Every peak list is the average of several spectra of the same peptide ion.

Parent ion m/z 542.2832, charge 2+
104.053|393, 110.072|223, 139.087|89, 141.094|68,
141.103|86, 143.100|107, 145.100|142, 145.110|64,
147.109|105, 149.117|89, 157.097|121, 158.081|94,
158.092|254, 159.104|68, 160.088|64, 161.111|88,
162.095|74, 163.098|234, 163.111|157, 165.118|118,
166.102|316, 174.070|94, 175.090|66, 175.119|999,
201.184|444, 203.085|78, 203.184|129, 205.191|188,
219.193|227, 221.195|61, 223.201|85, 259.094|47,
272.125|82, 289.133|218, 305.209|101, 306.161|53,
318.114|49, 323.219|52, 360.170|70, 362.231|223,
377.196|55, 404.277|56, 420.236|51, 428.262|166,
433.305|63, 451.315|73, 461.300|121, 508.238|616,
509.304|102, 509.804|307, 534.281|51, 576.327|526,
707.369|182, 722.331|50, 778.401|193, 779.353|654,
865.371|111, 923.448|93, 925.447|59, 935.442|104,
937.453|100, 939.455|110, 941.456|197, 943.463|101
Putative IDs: {"(itraq8)-GVDMAMR": "very strong"}
Mods: an iTRAQ 8-plex tag on the N-terminus
Elemental formula: C37[13C]7H78N13[15N]O13S2
Monoisotopic mass: 1082.5519 Da
Explained intensity: 40%
Bonds covered: 6 of 6
Source protein: Bifunctional protein PutA (putA, P09546)
Protein positions: 247-253
Stretches of unproven order: none
Marked peaks: Imm-M = 104.053 | y1-NH3 = 158.092 | y1 = 175.119 | y2-NH3 = 289.133 | whole tag = 305.209 | y2 = 306.161 | internal-DMA = 318.114 | y3-NH3 = 360.170 | b1 = 362.231 | y3 = 377.196 | a2 = 433.305 | b2 = 461.300 | y4 = 508.238 | b3 = 576.327 | b4 = 707.369 | y6 = 722.331 | b5 = 778.401

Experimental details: Biological source: Escherichia coli. Fragmentation type: HCD.